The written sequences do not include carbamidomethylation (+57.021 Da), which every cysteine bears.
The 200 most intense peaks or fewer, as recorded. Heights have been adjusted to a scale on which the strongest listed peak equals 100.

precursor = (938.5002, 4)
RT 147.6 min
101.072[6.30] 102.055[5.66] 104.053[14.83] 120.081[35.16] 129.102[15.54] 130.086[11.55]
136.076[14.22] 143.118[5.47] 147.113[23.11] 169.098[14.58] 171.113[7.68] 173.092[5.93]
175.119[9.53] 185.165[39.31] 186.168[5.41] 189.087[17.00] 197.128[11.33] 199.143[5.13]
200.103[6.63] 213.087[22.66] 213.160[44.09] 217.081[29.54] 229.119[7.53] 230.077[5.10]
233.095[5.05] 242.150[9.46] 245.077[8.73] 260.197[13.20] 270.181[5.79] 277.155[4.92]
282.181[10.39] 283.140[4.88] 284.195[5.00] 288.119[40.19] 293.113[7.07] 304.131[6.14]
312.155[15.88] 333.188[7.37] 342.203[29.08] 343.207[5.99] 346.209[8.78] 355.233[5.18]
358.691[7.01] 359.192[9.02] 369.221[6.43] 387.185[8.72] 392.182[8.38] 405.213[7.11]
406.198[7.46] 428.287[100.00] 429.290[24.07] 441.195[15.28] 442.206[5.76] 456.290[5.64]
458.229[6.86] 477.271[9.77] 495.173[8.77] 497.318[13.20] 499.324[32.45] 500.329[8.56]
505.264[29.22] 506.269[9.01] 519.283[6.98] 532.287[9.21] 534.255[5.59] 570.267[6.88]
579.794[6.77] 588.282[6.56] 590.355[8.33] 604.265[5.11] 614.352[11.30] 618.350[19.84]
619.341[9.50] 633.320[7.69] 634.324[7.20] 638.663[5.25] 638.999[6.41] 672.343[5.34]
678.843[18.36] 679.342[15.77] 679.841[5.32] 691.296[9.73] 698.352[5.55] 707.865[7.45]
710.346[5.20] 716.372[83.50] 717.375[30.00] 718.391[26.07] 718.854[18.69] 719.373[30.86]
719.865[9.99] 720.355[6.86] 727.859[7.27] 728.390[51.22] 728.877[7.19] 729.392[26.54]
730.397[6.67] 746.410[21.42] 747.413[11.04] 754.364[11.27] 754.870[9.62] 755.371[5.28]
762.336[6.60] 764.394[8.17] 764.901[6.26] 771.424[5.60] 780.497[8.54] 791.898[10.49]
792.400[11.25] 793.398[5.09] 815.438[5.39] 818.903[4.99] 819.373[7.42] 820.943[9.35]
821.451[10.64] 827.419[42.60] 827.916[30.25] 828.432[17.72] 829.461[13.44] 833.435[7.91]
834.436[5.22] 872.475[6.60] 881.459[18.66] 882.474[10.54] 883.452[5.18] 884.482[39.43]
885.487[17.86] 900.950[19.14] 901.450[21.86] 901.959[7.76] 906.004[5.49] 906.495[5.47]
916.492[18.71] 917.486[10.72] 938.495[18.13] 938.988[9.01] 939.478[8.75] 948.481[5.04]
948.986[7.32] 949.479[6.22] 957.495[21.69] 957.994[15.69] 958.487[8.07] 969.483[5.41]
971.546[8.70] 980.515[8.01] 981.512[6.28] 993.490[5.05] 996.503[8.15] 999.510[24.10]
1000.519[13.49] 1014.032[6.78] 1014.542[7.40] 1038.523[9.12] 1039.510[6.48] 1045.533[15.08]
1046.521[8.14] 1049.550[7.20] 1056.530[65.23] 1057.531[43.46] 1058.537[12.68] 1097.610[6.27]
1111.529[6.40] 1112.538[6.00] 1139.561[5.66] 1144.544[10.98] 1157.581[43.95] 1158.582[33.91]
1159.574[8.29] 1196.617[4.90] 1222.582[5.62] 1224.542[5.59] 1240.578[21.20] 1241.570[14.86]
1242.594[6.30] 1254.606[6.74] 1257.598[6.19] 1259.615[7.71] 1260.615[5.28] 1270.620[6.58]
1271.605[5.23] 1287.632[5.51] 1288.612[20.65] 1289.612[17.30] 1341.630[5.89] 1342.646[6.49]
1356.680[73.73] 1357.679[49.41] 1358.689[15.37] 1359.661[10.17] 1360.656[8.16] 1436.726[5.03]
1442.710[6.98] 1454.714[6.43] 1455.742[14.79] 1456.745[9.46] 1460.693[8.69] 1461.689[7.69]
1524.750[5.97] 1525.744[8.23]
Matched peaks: [(147.113, "y(1)"), (346.209, "y(3)"), (532.287, "y(4)"), (716.372, "y(6)"), (358.691, "y(6)++"), (829.461, "y(7)"), (916.492, "y(8)"), (1045.533, "y(9)"), (1259.615, "y(11)"), (1356.680, "y(12)"), (678.843, "y(12)++"), (1455.742, "y(13)"), (728.390, "y(13)++"), (217.081, "b(2)"), (288.119, "b(3)"), (387.185, "b(4)"), (458.229, "b(5)"), (1254.606, "b(12)"), (1341.630, "b(13)"), (1454.714, "b(14)"), (727.859, "b(14)++"), (791.898, "b(15)++"), (827.419, "b(16)++"), (900.950, "b(17)++"), (957.495, "b(18)++"), (1014.032, "b(19)++"), (1049.550, "b(20)++"), (129.102, "y(1)-H2O"), (130.086, "y(1)-NH3"), (698.352, "y(6)-H2O"), (1242.594, "y(11)-NH3"), (719.373, "y(13)-H2O++"), (1436.726, "b(14)-H2O"), (718.854, "b(14)-H2O++"), (818.903, "b(16)-NH3++"), (948.481, "b(18)-H2O++"), (948.986, "b(18)-NH3++"), (189.087, "a(2)"), (359.192, "a(4)"), (938.495, "prec++++"), (242.150, "internal AVA"), (270.181, "internal AVV"), (284.195, "internal IAV"), (312.155, "internal VPD"), (441.195, "internal PDVE"), (442.206, "internal PSWA"), (570.267, "internal PSWAQ"), (101.072, "immonium Q"), (102.055, "immonium E"), (120.081, "immonium F"), (679.342, "y(12)++ 13C"), (679.841, "y(12)++ 13C2"), (717.375, "y(6) 13C"), (792.400, "b(15)++ 13C"), (827.916, "b(16)++ 13C"), (901.450, "b(17)++ 13C"), (901.959, "b(17)++ 13C2"), (949.479, "b(18)-NH3++ 13C"), (957.994, "b(18)++ 13C"), (958.487, "b(18)++ 13C2"), (1014.542, "b(19)++ 13C"), (1260.615, "y(11) 13C"), (1357.679, "y(12) 13C"), (1358.689, "y(12) 13C2"), (1456.745, "y(13) 13C")]
Rank 1: SEAVAQVFVHGESLQAFLIAVVVPDVESLPSWAQK - 99%
Mods: none | Chemical formula: C173H268N42O51 | Calculated monoisotopic mass: 3749.9669 Da | Matched intensity: 40% | Cleavages seen: 23 of 34 | Protein match: Long-chain-fatty-acid--CoA ligase 1 (Acsl1, P41216) | Protein positions: 581-615 | Taxon: Mus musculus | Observed mass: 3749.972 Da | Order not shown by the fragments: S1-E2, Q6-E12, D25-V26, P30-S31, A33-Q34
Further peaks fit a co-eluting peptide: IVEYLQSYDEITAMTGDGVNDAPALK, 3+, precursor 938.46. Ions: b(2) 213.160, y(2) 260.197, b(3) 342.203, y(4) 428.287, y(5) 499.324, b(4) 505.264, y(6) 614.352, b(5) 618.350, b(6) 746.410, b(7) 833.435, y(9) 884.482, b(8) 996.503, y(10) 999.510, y(11) 1056.530, b(9) 1111.529, y(12) 1157.581, b(10) 1240.578, y(13) 1288.612, y(14) 1359.661, b(13) 1525.744

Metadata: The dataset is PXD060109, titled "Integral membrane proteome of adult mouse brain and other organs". Sample source (organism): Mus musculus. Sample conditions: genotype: wild type; material: skeletal muscle; extract: integral membrane fraction (carbonate-extracted); time: adult. Enzymatic digestion was performed using trypsin.